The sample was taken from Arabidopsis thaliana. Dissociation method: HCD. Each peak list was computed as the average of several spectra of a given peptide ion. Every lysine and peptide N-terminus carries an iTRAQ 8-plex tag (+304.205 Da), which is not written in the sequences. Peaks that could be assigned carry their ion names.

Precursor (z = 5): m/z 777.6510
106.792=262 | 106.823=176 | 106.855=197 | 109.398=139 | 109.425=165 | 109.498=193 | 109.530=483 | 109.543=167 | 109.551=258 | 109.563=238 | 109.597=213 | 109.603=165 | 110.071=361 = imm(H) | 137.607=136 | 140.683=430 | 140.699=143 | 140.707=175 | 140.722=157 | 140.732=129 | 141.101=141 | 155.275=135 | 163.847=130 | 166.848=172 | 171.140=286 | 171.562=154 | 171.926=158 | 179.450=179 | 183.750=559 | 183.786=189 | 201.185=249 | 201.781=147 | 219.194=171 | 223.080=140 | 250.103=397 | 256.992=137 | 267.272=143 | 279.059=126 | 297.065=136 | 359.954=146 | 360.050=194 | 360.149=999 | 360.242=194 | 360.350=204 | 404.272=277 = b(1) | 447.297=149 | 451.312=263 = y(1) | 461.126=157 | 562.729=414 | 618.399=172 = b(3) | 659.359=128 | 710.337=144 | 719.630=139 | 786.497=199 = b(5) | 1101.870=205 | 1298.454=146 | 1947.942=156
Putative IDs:
- VTLPAPLNFVNVHLYQNTILPTQQGGLISK, probability 60%